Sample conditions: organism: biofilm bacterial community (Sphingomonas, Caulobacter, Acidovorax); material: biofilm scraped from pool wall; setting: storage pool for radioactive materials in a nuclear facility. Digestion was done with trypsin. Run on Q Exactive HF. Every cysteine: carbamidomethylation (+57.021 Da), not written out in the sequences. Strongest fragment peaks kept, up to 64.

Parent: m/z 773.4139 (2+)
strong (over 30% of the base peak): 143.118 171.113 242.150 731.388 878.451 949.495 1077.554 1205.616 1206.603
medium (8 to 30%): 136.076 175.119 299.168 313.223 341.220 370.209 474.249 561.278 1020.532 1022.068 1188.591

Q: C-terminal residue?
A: Arginine (R)

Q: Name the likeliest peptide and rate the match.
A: VAAVQGAAFGLSPAMR
Certainty: secure
Alternative assignments: none

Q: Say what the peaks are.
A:
175.119  y_1 +R
474.249  y_4 +PAM
561.278  y_5 +S
731.388  y_7 +GL
878.451  y_8 +F
949.495  y_9 +A
1020.532  y_10 +A
1077.554  y_11 +G
1205.616  y_12 +Q
171.113  b_2 +VA
242.150  b_3 +A
341.220  b_4 +V
1188.591  y_12-NH3
143.118  a_2
313.223  a_4
370.209  AAVQ internal